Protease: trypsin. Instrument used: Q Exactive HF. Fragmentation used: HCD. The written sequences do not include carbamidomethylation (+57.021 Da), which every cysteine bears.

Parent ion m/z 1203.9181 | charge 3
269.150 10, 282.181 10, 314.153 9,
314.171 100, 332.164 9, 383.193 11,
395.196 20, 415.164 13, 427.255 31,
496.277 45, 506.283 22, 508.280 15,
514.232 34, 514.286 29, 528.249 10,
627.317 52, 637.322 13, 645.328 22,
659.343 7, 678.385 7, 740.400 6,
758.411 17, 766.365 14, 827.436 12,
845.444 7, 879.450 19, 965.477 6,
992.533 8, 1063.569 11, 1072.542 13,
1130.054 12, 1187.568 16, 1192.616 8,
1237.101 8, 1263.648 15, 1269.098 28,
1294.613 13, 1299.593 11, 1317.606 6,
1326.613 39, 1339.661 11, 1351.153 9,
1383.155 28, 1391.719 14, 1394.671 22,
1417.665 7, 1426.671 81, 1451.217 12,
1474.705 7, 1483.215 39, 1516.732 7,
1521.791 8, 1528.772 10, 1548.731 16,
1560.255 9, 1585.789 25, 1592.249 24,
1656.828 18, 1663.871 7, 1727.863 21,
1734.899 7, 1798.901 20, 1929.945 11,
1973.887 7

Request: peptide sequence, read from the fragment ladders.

With a charge of 3+, the precursor at m/z 1203.9181 amounts to 3608.732 Da as a neutral molecule.

From the C-terminus, the y series, with water plus one proton (19.018) as its origin:
y(n) 395.196: +376.178 = an unassigned stretch
y(n) 508.280: +113.084 = L/I
y(n) 637.322: +129.042 = E
y(n) 766.365: +129.043 = E
y(n) 879.450: +113.085 = L/I
y(n) 992.533: +113.083 = L/I
y(n) 1063.569: +71.036 = A
y(n) 1192.616: +129.047 = E
y(n) 1263.648: +71.032 = A
y(n) 1391.719: +128.071 = Q
y(n) 1528.772: +137.053 = H
y(n) 1585.789: +57.017 = G
y(n) 1656.828: +71.039 = A
y(n) 1727.863: +71.035 = A
y(n) 1798.901: +71.038 = A
y(n) 1929.945: +131.044 = M
Difference between MH+ and the last y ion: 1679.79 = an unassigned stretch

Start at 1.007 (a proton) and follow the b series from the N-terminus:
b(n) 314.171: +313.164 = an unassigned stretch
b(n) 427.255: +113.084 = L/I
b(n) 514.286: +87.031 = S
b(n) 645.328: +131.042 = M
b(n) 758.411: +113.083 = L/I
b(n) 845.444: +87.033 = S

b 845.444 plus y 1929.945 differs from the neutral mass plus two protons by 835.36 = an unassigned stretch

These singly charged ions give only part of the sequence: [313.164]LSMLS[835.36]MAAAGHQAEALLEEL[376.178]. Any L could be I.

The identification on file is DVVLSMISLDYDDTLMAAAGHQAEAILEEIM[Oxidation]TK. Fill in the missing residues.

313.164 Da is DVV, whose residues add up to 313.164.
835.36 Da is LDYDDTL, whose residues add up to 835.360.
376.178 Da is M[Oxidation]TK, whose residues add up to 376.178.
Whole peptide: calculated 3608.730 Da, measured 3608.732.

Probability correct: 0.99
Matched peaks: int(LSM-H2O) = 314.15 | b3 = 314.17 | int(LSM) = 332.16 | y3 = 395.20 | b4 = 427.26 | b5-H2O = 496.28 | y4 = 508.28 | b5 = 514.29 | b6-H2O = 627.32 | y5 = 637.32 | b6 = 645.33 | b7-H2O = 740.40 | b7 = 758.41 | y6 = 766.37 | b8-H2O = 827.44 | b8 = 845.44 | y7 = 879.45 | y18++ = 965.48 | y8 = 992.53 | y9 = 1063.57 | y20++ = 1072.54 | y21++ = 1130.05 | y22++ = 1187.57 | y10 = 1192.62 | y23-CH4SO++ = 1237.10 | y11 = 1263.65 | y23++ = 1269.10 | y24-CH4SO++ = 1294.61 | y24-H2O++ = 1317.61 | y24++ = 1326.61 | y25-CH4SO++ = 1351.15 | y25++ = 1383.16 | y12 = 1391.72 | y26-CH4SO++ = 1394.67 | y26-H2O++ = 1417.67 | y26++ = 1426.67 | y27-CH4SO++ = 1451.22 | y27-NH3++ = 1474.71 | y27++ = 1483.22 | y28-CH4SO++ = 1516.73 | y14-CH4SO = 1521.79 | y13 = 1528.77 | y28++ = 1548.73 | y29-CH4SO++ = 1560.26 | y14 = 1585.79 | y29++ = 1592.25 | y15 = 1656.83 | y16-CH4SO = 1663.87 | y16 = 1727.86 | y17-CH4SO = 1734.90 | y17 = 1798.90 | y18 = 1929.95